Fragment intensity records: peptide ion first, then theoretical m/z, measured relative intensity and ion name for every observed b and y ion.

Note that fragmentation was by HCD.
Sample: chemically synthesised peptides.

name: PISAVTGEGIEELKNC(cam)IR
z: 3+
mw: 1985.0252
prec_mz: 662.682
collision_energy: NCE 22
#Product m/z,int [%],assignment
175.1190,2,y1
211.1441,21,b2
298.1761,5,b3
369.2133,4,b4
468.2816,7,b5
569.3293,2,b6
680.8481,3,y11^2+
709.3588,11,y12^2+
759.8827,25,y13^2+
809.4169,17,y14^2+
844.9354,12,y15^2+
888.4515,100,y16^2+
944.9935,5,y17^2+

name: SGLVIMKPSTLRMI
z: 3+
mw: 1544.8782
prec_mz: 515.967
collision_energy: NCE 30
#Product m/z,int [%],assignment
132.1019,8,y1
145.0608,5,b2
258.1448,38,b3
357.2133,8,b4
409.2336,10,y7^2+
473.2811,27,y8^2+
538.8014,14,y9^2+
595.3434,38,y10^2+
633.3752,4,y5
644.8776,63,y11^2+
701.4197,4,y12^2+
720.4073,5,y6
729.9304,4,y13^2+
817.4600,100,y7
945.5550,7,y8
1076.5955,7,y9

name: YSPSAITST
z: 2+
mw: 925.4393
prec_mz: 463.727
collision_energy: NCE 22
#Product m/z,int [%],assignment
120.0655,5,y1
207.0975,7,y2
251.1026,100,b2
308.1452,4,y3
506.2245,4,b5
619.3086,10,b6
676.3512,13,y7
720.3563,4,b7
763.3832,2,y8

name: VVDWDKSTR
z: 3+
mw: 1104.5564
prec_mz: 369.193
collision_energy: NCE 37
#Product m/z,int [%],assignment
175.1190,35,y1
199.1441,4,b2
246.1505,3,y4^2+
276.1666,11,y2
303.6639,3,y5^2+
363.1987,60,y3
396.7036,8,y6^2+
454.2170,8,y7^2+
491.2936,100,y4
606.3206,96,y5
792.3999,21,y6
907.4268,12,y7

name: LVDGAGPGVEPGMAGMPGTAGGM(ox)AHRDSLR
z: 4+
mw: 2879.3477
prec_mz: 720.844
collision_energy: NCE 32
#Product m/z,int [%],assignment
175.1190,6,y1
213.1598,4,b2
288.2030,1,y2
375.2350,8,y3
456.2453,2,b5
481.2370,12,y14^3+
490.2620,1,y4
513.2667,2,b6
524.9172,1,y15^3+
558.2723,2,y10^2+
593.7909,3,y11^2+
611.2835,1,y18^3+
644.3148,2,y12^2+
662.6416,2,y20^3+
667.3409,3,b8
672.8255,6,y13^2+
721.3519,100,y14^2+
766.4094,4,b9
786.8721,2,y15^2+
815.3829,9,y16^2+
850.9014,5,y17^2+
895.4520,5,b10
916.4216,2,y18^2+
993.4587,4,y20^2+
1049.5262,5,b12
1308.6252,3,b15

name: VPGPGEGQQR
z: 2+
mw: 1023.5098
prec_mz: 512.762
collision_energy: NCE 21
#Product m/z,int [%],assignment
175.1190,1,y1
197.1284,7,b2
254.1499,2,b3
303.1775,1,y2
386.1908,6,y7^2+
414.7016,25,y8^2+
463.2279,100,y9^2+
488.2576,4,y4
537.2667,2,b6
771.3744,5,y7
828.3959,17,y8
925.4486,1,y9

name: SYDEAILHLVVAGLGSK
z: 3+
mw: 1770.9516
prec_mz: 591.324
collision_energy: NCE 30
#Product m/z,int [%],assignment
147.1128,6,y1
251.1026,15,b2
366.1296,7,b3
461.2718,6,y5
490.7980,10,y10^2+
547.3400,6,y11^2+
603.8821,9,y12^2+
631.3774,8,y7
639.4006,7,y13^2+
703.9219,14,y14^2+
730.4457,7,y8
761.4354,100,y15^2+
842.9670,7,y16^2+
843.5298,6,y9
980.5887,10,y10

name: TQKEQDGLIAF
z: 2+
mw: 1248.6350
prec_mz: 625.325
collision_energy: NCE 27
#Product m/z,int [%],assignment
166.0863,59,y1
230.1135,16,b2
237.1234,83,y2
350.2074,7,y3
358.2085,4,b3
365.6719,1,b6^2+
394.1827,8,b7^2+
450.7247,39,b8^2+
487.2511,6,b4
507.2667,18,b9^2+
542.7853,6,b10^2+
615.3097,8,b5
730.3366,10,b6
763.3985,1,y7
787.3581,14,b7
900.4421,100,b8
1013.5262,41,b9
1020.5360,12,y9
1084.5634,8,b10

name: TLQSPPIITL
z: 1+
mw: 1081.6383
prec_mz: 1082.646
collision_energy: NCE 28
#Product m/z,int [%],assignment
215.1390,1,b2
233.1496,1,y2
343.1976,2,b3
346.2336,1,y3
430.2296,3,b4
527.2824,3,b5
556.3705,3,y5
624.3351,2,b6
653.4232,100,y6
737.4192,13,b7
740.4553,9,y7
850.5033,18,b8
868.5139,2,y8
951.5510,3,b9

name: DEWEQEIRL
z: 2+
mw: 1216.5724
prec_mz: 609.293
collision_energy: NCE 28
#Product m/z,int [%],assignment
132.1019,12,y1
245.0768,36,b2
288.2030,36,y2
401.2871,19,y3
431.1561,14,b3
487.2587,30,y7^2+
530.3297,20,y4
560.1987,10,b4
658.3882,86,y5
787.4308,100,y6
817.2999,9,b6
973.5101,71,y7